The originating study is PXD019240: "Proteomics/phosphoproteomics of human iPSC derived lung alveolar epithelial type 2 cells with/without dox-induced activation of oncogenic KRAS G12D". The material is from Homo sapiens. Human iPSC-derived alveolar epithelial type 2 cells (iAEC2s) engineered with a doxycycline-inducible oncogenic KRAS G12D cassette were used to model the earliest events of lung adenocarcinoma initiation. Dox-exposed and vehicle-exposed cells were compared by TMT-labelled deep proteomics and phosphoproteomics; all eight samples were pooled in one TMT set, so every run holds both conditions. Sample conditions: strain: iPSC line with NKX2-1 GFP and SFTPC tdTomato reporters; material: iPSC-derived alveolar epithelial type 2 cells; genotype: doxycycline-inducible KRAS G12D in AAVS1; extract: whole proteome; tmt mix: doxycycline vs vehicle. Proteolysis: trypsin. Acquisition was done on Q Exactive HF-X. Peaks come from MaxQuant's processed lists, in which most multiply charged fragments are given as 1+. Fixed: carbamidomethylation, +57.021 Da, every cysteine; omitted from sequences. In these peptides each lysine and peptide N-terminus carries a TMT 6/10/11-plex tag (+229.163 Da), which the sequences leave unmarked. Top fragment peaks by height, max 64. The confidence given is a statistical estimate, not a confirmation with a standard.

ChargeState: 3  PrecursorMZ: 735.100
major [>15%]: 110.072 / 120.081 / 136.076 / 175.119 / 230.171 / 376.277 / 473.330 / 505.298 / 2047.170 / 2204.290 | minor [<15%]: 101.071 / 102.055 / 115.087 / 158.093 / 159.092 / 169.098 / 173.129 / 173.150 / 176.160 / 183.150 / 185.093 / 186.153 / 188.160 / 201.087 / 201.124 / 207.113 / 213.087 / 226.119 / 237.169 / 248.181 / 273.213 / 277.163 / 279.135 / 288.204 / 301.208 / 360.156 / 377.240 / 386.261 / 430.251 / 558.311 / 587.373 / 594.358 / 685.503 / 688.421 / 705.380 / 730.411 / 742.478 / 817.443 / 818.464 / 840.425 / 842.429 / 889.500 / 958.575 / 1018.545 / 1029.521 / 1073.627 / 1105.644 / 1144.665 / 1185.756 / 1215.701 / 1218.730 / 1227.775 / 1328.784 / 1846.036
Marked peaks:
| m/z | ion |
|---|---|
| 102.055 | imm E |
| 120.081 | imm F |
| 230.171 | whole tag |
| 273.213 | a1 |
| 301.208 | b1 |
| 376.277 | y1 |
| 430.251 | b2 |
| 558.311 | b4 |
| 705.380 | b5 |
| 742.478 | y4-17 |
| 818.464 | b6 |
| 889.500 | b7 |
| 1018.545 | b8 |
| 1185.756 | y8 |
Peptide: AEAGFLAEAELLNLRK
Posterior probability: 99%
PTMs: only the fixed ones | Formula: C94[13C]8H169N23[15N]2O28 | Backbone bonds with an ion: 8 of 15 | From protein: Transketolase (TKT, P29401) | Position in protein: 87-102 | Protein's organism: Homo sapiens